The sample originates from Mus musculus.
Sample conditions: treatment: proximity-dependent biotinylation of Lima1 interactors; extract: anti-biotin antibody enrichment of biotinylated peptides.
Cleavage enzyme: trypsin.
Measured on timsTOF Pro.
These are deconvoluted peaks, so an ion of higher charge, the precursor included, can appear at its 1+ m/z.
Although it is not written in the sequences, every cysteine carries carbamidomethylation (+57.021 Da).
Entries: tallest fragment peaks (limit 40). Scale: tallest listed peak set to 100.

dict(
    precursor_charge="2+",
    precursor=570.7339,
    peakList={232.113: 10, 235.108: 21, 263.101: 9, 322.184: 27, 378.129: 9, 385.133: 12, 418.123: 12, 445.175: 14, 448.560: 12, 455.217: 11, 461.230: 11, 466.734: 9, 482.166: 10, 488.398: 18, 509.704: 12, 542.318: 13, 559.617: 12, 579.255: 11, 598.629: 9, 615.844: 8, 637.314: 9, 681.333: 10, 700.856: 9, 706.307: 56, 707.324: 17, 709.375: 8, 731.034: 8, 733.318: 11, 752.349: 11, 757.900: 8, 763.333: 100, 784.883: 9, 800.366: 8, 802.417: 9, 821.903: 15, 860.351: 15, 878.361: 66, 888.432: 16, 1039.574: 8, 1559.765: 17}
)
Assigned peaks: no assignments
Call: no reliable match